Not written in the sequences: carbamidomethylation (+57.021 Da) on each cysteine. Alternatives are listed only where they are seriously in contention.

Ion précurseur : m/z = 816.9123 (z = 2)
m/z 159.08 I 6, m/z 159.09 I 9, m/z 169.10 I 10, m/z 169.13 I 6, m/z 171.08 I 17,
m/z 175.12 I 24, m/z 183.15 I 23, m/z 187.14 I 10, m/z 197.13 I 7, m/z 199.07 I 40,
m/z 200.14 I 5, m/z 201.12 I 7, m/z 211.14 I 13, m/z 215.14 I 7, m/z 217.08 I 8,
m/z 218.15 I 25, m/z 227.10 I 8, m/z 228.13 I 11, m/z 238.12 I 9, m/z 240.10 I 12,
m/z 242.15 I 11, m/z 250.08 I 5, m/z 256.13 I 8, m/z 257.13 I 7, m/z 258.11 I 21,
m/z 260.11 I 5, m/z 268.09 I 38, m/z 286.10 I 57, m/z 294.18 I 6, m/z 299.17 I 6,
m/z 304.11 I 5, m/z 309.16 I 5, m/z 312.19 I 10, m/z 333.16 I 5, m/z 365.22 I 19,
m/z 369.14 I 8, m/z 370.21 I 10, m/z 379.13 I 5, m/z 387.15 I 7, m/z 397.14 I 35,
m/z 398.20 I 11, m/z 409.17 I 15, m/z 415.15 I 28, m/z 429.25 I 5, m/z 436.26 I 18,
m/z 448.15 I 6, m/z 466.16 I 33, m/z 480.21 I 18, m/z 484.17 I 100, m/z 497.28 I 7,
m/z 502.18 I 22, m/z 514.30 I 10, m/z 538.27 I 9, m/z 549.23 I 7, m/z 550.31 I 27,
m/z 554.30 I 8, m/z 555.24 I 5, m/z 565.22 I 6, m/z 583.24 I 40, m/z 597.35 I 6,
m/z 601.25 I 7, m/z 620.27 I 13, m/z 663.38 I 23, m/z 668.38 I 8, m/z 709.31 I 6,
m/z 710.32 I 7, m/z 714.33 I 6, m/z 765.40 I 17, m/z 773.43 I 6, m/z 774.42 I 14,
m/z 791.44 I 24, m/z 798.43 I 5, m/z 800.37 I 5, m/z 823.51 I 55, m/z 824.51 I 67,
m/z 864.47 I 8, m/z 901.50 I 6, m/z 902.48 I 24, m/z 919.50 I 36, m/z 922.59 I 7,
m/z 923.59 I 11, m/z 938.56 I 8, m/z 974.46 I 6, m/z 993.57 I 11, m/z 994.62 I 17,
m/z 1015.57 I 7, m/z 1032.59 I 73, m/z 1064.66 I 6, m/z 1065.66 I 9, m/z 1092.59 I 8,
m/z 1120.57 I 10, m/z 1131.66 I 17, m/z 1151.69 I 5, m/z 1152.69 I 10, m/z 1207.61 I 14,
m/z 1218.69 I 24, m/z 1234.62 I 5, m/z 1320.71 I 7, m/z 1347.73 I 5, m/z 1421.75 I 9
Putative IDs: {"[+26.0157]-DGSESVLQQLNAFAK": 0.90}
Calculated mass: 1631.8155 Da
Error: -3.3 ppm
Share of listed intensity explained: 55%
Bonds covered: 12 of 14
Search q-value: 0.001
Neutral mass: 1631.810 Da
Labelled peaks: 171.08 is a2, 199.07 is b2, 200.14 is y2-18, 201.12 is y2-17, 217.08 is internal SE, 218.15 is y2, 228.13 is internal LN, 242.15 is internal LQ, 257.13 is internal QQ, 258.11 is a3, 268.09 is b3-18, 286.10 is b3, 299.17 is internal LNA, 304.11 is internal SES, 333.16 is internal NAF, 365.22 is y3, 370.21 is internal LQQ, 387.15 is a4, 397.14 is b4-18, 415.15 is b4, 436.26 is y4, 484.17 is b5-18, 502.18 is b5, 550.31 is y5, 583.24 is b6-18, 601.25 is b6, 663.38 is y6, 714.33 is b7, 774.42 is y7-17, 791.44 is y7, 902.48 is y8-17, 919.50 is y8, 1015.57 is y9-17, 1032.59 is y9, 1131.66 is y10, 1218.69 is y11, 1347.73 is y12

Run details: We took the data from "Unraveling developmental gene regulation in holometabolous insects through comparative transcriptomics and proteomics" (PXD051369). Origin (species): Bombyx mori. Experimental condition: material: whole animal; time: pupa, day 3 post-pupation; stage: pupa. The proteins underwent trypsin digestion. Precursors were fragmented using HCD; instrument: Orbitrap Exploris 480.